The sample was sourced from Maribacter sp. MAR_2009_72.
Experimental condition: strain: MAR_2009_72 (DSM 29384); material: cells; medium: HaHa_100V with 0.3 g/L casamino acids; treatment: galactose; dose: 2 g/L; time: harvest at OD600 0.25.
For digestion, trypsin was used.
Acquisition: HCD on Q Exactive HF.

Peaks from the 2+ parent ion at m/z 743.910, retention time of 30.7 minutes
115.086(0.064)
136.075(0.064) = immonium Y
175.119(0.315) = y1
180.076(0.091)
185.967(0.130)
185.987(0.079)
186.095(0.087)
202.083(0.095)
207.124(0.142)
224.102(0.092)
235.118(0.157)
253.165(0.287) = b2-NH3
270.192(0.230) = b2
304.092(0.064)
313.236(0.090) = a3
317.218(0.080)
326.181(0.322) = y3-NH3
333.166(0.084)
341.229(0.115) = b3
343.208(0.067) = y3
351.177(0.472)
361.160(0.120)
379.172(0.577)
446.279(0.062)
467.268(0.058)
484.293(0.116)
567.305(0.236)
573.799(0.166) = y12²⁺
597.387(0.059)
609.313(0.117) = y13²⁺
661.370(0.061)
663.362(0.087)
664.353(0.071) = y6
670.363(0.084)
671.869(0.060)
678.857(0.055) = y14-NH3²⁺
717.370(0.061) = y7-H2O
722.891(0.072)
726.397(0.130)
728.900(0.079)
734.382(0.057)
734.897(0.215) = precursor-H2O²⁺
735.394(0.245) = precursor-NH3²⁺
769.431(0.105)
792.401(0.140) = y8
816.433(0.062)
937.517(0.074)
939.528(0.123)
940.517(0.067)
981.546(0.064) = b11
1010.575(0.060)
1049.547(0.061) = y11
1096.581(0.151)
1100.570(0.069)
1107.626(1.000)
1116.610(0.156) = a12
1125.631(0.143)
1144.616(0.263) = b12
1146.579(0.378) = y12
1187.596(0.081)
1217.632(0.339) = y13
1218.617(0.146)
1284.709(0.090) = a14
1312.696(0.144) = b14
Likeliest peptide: LRAPGSIGAASYPAR
Probability correct: 99%
Alternative assignments: -
Modifications: none | Elemental formula: C65H107N21O19 | Backbone bonds with an ion: 8 of 14 | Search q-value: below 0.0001 | Precursor neutral mass: 1485.805 Da | Order taken from the database: L1-R2, G5-I7, G8-A9, A10-S11, P13-A14